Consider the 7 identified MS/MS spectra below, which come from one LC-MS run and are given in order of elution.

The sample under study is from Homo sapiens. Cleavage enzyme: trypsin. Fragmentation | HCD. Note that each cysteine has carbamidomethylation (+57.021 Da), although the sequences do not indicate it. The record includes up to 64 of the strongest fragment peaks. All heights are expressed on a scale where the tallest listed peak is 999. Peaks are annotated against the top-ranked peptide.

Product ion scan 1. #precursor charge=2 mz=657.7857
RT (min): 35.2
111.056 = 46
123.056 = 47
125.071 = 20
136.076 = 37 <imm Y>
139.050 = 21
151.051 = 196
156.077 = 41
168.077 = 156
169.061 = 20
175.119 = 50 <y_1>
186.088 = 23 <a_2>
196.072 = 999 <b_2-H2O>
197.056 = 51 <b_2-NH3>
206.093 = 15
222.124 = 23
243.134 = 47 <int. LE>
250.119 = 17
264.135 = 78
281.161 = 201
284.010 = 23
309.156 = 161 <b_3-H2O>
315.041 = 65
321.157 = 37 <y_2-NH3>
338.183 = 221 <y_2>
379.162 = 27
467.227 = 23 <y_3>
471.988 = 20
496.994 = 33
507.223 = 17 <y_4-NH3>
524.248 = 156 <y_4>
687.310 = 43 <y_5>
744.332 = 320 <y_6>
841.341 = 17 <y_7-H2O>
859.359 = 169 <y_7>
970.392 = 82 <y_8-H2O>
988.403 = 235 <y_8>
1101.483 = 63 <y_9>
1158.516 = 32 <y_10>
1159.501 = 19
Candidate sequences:
1. (ac)-NGLEDGYGEYR, 0.99

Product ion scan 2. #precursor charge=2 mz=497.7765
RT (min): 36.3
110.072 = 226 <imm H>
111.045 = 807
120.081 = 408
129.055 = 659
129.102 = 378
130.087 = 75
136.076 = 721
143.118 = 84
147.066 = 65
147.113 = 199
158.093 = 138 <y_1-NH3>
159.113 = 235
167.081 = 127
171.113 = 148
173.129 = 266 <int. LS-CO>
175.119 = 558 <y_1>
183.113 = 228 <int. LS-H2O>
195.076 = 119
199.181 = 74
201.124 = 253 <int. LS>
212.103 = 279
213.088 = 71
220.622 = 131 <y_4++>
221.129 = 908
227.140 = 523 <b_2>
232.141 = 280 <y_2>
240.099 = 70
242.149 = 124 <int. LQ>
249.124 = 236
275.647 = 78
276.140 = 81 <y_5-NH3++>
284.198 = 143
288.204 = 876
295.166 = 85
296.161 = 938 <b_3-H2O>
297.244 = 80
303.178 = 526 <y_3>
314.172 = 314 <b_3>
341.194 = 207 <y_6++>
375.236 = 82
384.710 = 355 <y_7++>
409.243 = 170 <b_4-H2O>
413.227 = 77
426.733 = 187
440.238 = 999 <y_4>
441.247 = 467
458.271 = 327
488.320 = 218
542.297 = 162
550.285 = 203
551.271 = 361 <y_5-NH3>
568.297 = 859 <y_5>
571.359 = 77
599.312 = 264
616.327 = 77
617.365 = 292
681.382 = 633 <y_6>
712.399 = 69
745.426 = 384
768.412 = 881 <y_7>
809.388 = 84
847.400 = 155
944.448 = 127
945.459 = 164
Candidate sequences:
1. (ac)-ALSLQHAGR, 0.99

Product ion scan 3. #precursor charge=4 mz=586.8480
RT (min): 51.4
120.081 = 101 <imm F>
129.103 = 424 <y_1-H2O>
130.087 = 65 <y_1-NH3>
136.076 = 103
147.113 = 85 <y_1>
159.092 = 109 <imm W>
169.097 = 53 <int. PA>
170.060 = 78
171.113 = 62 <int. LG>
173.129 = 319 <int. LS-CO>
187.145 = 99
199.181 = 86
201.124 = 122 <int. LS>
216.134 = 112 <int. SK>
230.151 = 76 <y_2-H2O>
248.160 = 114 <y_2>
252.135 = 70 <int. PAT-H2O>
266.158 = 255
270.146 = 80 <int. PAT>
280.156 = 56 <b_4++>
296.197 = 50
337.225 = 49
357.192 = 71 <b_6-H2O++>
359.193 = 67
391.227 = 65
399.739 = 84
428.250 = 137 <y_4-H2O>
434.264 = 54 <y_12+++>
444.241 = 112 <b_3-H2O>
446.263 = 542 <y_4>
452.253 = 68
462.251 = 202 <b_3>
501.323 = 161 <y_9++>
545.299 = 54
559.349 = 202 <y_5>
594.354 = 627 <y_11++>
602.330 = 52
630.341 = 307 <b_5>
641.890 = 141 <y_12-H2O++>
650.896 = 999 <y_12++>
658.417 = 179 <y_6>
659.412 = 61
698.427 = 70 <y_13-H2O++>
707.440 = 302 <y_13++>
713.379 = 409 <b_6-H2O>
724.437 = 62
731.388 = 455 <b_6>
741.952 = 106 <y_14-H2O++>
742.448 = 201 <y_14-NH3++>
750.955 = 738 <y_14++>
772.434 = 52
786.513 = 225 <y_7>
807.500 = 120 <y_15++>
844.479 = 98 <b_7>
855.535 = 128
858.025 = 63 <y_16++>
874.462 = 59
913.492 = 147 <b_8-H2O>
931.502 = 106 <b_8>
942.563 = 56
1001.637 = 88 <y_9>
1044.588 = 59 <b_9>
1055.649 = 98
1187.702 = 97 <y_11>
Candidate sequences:
1. KFWPATLSILGESKKVLPTTK, 0.99

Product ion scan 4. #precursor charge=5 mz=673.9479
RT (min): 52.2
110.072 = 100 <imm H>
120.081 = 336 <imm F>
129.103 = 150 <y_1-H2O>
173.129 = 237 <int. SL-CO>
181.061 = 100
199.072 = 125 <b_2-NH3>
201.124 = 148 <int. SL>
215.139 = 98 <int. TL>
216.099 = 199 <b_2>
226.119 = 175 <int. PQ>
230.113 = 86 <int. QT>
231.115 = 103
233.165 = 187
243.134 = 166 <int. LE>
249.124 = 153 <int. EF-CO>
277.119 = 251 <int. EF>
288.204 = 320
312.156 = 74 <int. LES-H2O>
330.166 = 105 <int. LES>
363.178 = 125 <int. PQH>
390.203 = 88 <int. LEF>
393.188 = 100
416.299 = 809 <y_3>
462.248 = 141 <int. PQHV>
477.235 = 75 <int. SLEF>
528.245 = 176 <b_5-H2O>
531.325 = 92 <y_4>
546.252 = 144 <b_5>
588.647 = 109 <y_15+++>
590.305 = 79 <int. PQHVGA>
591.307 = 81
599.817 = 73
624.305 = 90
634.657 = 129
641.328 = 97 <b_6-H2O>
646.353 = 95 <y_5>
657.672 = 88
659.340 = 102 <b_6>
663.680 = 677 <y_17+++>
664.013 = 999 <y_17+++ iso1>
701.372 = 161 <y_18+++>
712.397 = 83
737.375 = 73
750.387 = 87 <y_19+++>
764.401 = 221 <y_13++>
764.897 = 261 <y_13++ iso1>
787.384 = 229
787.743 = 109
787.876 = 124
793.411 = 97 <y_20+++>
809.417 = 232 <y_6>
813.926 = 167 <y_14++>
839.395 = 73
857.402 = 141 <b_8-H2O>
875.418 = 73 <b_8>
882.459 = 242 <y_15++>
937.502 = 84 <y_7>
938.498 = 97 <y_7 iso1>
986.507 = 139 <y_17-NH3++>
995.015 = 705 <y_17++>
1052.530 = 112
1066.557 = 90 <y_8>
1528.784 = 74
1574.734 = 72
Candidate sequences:
1. SQTQTLESLEFIPQHVGAFSVEKYDDIRK, 0.99

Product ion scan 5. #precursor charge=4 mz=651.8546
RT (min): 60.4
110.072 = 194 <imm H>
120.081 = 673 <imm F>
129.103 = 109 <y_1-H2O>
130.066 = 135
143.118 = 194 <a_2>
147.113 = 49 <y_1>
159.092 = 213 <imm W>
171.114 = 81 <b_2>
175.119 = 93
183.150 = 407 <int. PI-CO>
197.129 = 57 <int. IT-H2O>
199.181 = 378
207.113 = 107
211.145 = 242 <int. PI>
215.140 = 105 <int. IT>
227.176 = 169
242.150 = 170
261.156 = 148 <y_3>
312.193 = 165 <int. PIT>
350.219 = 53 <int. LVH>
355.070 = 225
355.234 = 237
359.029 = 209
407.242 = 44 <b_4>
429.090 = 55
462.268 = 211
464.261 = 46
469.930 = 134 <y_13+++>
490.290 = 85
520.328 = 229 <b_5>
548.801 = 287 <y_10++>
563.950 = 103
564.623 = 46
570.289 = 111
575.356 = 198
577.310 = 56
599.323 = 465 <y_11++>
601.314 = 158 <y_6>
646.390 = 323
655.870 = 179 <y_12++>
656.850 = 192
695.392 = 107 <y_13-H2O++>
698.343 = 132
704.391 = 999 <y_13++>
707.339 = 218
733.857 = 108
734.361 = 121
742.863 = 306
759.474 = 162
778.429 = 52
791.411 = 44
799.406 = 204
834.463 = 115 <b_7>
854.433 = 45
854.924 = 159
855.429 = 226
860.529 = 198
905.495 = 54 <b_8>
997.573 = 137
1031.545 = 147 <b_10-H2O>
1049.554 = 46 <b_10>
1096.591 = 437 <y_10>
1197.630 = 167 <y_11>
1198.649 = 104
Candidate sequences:
1. GLVHIWQAGSFPITPERLPGWGGK picked at isotope +1, 0.90

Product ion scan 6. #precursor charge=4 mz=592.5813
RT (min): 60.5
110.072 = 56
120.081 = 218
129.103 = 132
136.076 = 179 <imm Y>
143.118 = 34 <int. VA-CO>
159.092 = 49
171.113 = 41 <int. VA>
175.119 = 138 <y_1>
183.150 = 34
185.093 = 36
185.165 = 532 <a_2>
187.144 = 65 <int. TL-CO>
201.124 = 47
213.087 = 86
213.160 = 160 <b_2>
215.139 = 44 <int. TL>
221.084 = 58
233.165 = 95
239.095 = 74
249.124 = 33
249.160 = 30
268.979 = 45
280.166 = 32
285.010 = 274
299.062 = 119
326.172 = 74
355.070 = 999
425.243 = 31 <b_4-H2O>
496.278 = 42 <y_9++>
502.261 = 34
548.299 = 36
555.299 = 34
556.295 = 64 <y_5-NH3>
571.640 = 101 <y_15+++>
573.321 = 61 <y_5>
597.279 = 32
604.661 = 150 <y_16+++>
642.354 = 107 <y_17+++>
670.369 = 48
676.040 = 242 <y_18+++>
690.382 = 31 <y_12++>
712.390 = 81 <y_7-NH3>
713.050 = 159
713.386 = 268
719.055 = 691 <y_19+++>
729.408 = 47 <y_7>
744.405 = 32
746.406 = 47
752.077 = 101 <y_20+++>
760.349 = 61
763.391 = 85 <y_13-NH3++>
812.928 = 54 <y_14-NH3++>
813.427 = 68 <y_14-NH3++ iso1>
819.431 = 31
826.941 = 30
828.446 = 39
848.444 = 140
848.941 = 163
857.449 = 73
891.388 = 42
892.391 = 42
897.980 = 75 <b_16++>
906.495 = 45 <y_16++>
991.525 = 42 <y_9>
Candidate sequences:
1. LVETLVAVYRMTYVGVGANRR, 0.99

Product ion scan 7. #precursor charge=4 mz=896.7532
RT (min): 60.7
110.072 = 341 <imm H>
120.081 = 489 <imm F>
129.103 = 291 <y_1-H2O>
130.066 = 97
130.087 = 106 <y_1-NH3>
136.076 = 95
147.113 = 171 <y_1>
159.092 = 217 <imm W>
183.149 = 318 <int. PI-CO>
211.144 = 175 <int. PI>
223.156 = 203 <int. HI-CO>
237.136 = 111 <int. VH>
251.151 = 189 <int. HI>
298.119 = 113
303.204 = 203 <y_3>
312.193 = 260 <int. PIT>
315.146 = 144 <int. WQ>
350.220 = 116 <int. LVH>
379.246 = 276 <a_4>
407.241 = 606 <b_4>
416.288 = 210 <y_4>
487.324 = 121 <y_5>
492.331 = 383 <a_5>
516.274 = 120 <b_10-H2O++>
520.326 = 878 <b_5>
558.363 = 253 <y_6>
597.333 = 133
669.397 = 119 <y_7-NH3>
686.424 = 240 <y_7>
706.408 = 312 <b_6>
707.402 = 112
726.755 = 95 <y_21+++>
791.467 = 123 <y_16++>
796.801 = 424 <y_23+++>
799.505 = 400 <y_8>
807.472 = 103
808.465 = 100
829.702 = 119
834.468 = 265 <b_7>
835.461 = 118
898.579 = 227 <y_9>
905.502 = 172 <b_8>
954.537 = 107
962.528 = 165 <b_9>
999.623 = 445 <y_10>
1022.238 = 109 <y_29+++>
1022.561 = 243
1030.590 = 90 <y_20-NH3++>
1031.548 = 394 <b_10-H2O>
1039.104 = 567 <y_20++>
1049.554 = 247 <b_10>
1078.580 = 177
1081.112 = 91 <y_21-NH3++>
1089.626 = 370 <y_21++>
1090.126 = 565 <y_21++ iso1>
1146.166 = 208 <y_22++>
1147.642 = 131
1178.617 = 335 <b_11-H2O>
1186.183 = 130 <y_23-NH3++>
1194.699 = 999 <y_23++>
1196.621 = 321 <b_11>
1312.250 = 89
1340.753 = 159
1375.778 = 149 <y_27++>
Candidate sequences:
1. GLVHIWQAGSFPITPERLPGWGGKTVLQAALGVK, 0.99